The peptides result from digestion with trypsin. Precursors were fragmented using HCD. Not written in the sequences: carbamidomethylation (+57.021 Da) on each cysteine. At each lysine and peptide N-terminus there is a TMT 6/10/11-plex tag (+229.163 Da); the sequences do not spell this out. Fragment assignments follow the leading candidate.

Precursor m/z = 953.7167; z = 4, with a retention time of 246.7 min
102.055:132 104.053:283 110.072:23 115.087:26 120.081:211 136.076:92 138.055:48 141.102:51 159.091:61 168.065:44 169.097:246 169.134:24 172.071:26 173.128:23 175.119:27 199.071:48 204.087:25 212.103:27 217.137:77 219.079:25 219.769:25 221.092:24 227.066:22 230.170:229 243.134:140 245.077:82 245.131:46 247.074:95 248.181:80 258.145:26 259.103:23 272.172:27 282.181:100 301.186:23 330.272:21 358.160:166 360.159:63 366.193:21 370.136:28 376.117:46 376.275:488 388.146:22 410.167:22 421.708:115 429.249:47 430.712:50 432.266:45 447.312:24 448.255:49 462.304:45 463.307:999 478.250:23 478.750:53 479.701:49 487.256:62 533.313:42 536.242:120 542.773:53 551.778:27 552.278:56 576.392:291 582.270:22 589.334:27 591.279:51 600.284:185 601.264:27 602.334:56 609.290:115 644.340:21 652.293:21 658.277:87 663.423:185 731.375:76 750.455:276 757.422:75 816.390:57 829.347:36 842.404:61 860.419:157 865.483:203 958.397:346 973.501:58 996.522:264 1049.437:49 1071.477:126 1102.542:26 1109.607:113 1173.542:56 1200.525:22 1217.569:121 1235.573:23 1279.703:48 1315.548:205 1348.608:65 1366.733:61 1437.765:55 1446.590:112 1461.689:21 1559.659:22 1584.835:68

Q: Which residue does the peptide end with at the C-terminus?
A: The residue is lysine (K).

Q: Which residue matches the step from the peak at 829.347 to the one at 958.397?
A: The peaks are 129.050 apart, matching glutamate (E) with residue mass 129.043.

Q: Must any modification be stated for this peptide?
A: Yes, the peptide is modified: phosphorylation on S4.

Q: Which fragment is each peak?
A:
102.055	immonium E
104.053	immonium M
120.081	immonium F
141.102	internal PA-CO
169.097	internal PA
172.071	internal GN
212.103	internal NP
217.137	internal ML-CO
219.079	internal DM-CO
227.066	internal ED-H2O
230.170	whole tag
243.134	internal EL
245.077	internal ED
245.131	internal ML
247.074	internal DM
258.145	internal SGI
259.103	internal SGN
282.181	internal PAI
358.160	internal LED
360.159	internal DML
376.117	internal EDM
376.275	y1
388.146	internal ESGN
429.249	internal PAIF
432.266	b2
463.307	y2
533.313	b3
576.392	y3
602.334	b4-H3PO4
663.423	y4
731.375	b5-H3PO4
750.455	y5
829.347	b5
860.419	b6-H3PO4
865.483	y6
958.397	b6
973.501	b7-H3PO4
996.522	y7
1071.477	b7
1102.542	b8-H3PO4
1109.607	y8
1200.525	b8
1217.569	b9-H3PO4
1279.703	y10
1315.548	b9
1348.608	b10-H3PO4
1366.733	y11
1446.590	b10
1461.689	b11-H3PO4
1584.835	y13

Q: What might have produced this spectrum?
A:
- TTTS(ph)EELEDMLESGNPAIFASGIIMDSSISK, probability 95%

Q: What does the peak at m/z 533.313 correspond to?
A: The signal at m/z 533.313 corresponds to b3, namely the first 3 residues (TTT), charge 1+.